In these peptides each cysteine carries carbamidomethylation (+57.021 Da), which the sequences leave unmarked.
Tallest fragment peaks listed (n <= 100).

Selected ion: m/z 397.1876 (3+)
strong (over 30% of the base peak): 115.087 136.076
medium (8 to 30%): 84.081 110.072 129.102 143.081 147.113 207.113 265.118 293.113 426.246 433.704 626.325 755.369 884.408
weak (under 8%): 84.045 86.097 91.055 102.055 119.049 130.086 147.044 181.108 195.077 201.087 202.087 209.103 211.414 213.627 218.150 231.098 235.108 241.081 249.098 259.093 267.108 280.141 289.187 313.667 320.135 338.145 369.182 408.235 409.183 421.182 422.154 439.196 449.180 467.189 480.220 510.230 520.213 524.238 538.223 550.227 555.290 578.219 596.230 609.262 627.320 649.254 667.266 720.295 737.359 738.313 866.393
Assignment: AAYEEAEHAAK - almost certain
Formula: C51H76N14O19
Precursor mass error: -0.1 ppm
Share of listed intensity explained: 86%
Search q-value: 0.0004
Identified fragments: 136.08 = Y immonium; 115.09 = a(2); 265.12 = YE-CO internal; 207.11 = AY-CO internal; 143.08 = b(2); 755.37 = y(7); 426.25 = y(4); 147.11 = y(1); 433.70 = y(8)-H2O 2+; 129.10 = y(1)-H2O; 884.41 = y(8); 110.07 = H immonium; 293.11 = YE internal; 626.33 = y(6); 84.08 = K-NH3 immonium; 102.06 = E immonium; 289.19 = y(3); 130.09 = y(1)-NH3; 369.18 = y(7)-H2O 2+; 84.05 = E-H2O immonium; 338.15 = AEH internal; 209.10 = HA internal; 235.11 = AY internal; 218.15 = y(2); 409.18 = AEHA internal; 737.36 = y(7)-H2O; 555.29 = y(5); 313.67 = y(6) 2+; 467.19 = EAEH internal; 866.39 = y(8)-H2O; 231.10 = EE-CO internal; 241.08 = EE-H2O internal; 201.09 = EA internal; 267.11 = EH internal; 259.09 = EE internal; 408.24 = y(4)-H2O; 320.14 = AEH-H2O internal; 524.24 = y(9) 2+; 280.14 = HAA internal; 181.11 = HA-CO internal; 213.63 = y(4) 2+; 249.10 = EH-H2O internal; 422.15 = YEE internal

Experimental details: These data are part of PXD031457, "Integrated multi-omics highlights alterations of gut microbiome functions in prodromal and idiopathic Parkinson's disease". Digestion: trypsin. Tandem mass spectra were obtained on Q Exactive HF.